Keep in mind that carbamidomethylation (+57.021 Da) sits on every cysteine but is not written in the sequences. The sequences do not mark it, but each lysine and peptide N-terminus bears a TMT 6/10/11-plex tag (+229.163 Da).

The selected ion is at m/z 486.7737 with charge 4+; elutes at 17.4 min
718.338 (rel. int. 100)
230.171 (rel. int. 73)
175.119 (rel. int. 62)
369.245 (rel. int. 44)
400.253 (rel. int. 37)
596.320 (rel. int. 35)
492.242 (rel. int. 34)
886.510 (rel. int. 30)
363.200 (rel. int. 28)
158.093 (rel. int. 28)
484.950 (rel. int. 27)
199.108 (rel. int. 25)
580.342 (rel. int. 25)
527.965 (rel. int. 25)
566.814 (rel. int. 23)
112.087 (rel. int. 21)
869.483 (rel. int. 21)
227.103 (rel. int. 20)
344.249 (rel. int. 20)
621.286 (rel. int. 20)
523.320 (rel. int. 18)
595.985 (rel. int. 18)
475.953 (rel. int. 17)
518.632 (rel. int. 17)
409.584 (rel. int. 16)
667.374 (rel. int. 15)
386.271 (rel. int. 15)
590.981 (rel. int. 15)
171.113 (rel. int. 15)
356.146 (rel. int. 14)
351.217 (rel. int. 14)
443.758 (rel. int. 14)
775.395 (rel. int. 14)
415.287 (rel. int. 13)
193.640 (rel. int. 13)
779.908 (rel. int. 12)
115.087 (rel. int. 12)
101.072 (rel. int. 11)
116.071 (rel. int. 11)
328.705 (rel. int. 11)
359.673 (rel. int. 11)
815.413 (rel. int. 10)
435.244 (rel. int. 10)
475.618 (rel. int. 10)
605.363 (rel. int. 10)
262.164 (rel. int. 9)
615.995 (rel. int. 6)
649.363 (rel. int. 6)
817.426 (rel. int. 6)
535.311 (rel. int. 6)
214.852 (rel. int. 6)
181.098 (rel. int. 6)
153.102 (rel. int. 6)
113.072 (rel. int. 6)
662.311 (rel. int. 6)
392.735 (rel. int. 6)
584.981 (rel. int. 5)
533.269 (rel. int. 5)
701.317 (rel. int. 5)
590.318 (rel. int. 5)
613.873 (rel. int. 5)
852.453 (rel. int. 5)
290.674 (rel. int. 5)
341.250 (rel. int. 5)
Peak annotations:
m/z 175.12: y1
m/z 363.20: y3
m/z 492.24: y4
m/z 621.29: y5
m/z 718.34: y6
m/z 359.67: y6 2+
m/z 566.81: y8 2+
m/z 779.91: y13 2+
m/z 386.27: b1
m/z 193.64: b1 2+
m/z 869.48: b7
m/z 435.24: b7 2+
m/z 613.87: b8 2+
m/z 409.58: b8 3+
m/z 484.95: b10 3+
m/z 527.97: b11 3+
m/z 158.09: y1-NH3
m/z 701.32: y6-NH3
m/z 523.32: b3-NH3
m/z 262.16: b3-NH3 2+
m/z 580.34: b4-NH3
m/z 290.67: b4-NH3 2+
m/z 667.37: b5-NH3
m/z 852.45: b7-NH3
m/z 605.36: b8-NH3 2+
m/z 199.11: int(PE-CO)
m/z 227.10: int(PE)
m/z 356.15: int(PEE)
m/z 415.29: int(GK)
m/z 101.07: immonium Q
m/z 112.09: immonium R-NH3
m/z 230.17: cleaved tag
Likeliest peptide: RPGGSQGKPEETSR (prob. 0.99)
Matched intensity: 63%
Backbone bonds with an ion: 8 of 13
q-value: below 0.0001
Source protein: Transmembrane protein 143 (Tmem143, Q8VD26)
Residues: 376-389

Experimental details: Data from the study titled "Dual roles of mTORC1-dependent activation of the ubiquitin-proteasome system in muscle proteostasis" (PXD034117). Taxonomy: Mus musculus. Recorded for this sample: material: skeletal muscle. Protease for the digest: trypsin. Instrument | Q Exactive HF.